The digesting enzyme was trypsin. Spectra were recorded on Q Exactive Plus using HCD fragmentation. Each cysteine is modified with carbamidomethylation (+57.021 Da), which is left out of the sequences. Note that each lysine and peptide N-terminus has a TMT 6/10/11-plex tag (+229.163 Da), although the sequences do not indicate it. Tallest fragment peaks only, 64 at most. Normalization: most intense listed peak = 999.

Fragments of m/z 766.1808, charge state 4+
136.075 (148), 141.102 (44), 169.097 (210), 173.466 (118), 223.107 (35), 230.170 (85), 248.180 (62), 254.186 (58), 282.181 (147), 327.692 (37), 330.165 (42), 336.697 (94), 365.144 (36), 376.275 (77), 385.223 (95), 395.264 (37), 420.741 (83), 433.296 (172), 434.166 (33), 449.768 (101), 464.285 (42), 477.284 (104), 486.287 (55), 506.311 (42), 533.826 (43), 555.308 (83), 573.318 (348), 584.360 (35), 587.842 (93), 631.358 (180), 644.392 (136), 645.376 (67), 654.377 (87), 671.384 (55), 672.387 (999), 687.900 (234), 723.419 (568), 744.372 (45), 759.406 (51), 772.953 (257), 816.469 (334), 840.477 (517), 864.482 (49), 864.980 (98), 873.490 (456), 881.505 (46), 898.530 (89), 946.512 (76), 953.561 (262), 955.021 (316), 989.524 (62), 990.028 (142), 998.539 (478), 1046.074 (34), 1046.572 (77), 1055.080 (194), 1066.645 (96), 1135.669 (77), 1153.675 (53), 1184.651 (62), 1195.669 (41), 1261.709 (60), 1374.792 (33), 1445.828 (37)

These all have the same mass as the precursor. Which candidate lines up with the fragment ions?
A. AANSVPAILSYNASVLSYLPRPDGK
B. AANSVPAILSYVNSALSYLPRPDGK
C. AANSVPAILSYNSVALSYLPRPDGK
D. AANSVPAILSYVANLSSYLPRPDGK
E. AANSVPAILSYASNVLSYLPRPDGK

(C)
b and y ions matched in the spectrum: 24 for A, 25 for B, 27 for C, 21 for D and 23 for E.

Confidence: very high, 99%
Peak identities:
- y1, 376.28
- y2, 433.30
- y4, 645.38
- y6, 898.53
- y6++, 449.77
- y7++, 506.31
- y8++, 587.84
- y9, 1261.71
- y9++, 631.36
- y10, 1374.79
- y10++, 687.90
- y11, 1445.83
- y11++, 723.42
- y12++, 772.95
- y13++, 816.47
- y14++, 873.49
- y15++, 955.02
- y16++, 998.54
- y17++, 1055.08
- y20++, 1195.67
- b3, 486.29
- b4, 573.32
- b5, 672.39
- b7, 840.48
- b8, 953.56
- b9, 1066.65
- b10, 1153.68
- y6-NH3, 881.51
- y14-H2O++, 864.48
- y14-NH3++, 864.98
- y15-NH3++, 946.51
- y16-H2O++, 989.52
- y16-NH3++, 990.03
- y17-H2O++, 1046.07
- y17-NH3++, 1046.57
- b4-H2O, 555.31
- b5-H2O, 654.38
- b10-H2O, 1135.67
- a5, 644.39
- internal PA-CO, 141.10
- internal PA, 169.10
- internal PAI, 282.18
- internal SYN, 365.14
- internal PAIL, 395.26
- immonium Y, 136.08
- cleaved tag, 230.17